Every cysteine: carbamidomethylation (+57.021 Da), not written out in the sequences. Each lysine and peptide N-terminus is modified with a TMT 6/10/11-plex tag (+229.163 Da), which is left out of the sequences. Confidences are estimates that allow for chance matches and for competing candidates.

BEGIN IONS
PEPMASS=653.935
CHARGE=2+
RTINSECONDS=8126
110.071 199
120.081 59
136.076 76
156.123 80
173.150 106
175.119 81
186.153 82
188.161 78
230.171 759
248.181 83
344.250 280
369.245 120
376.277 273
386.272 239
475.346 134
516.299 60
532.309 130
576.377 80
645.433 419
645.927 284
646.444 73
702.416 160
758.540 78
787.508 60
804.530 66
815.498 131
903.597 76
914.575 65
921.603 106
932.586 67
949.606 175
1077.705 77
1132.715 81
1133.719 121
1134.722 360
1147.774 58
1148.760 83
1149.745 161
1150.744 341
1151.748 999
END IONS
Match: RYIGIVK (prob. 98%)
Molecular formula: C56[13C]8H109N13[15N]2O13
Theoretical neutral mass: 1305.8538 Da
Matched intensity: 37%
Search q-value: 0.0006
Source protein: Heterogeneous nuclear ribonucleoprotein F (Hnrnpf, Q9Z2X1)
Location: 218-224
Precursor neutral mass: 1305.855 Da
Order not fixed by the main ion series: I3-I5
Peak annotations:
- 376.28: y1
- 475.35: y2
- 758.54: y5
- 921.60: y6
- 386.27: b1
- 532.31: b2-NH3
- 702.42: b4-NH3
- 815.50: b5-NH3
- 914.58: b6-NH3
- 645.43: parent-NH3 2+
- 136.08: Y immonium
- 230.17: tag ion

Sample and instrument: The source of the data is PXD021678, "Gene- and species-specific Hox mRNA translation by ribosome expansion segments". Species: Mus musculus. The digest was prepared with trypsin. The instrument was LTQ Orbitrap Elite, and the fragmentation method was HCD.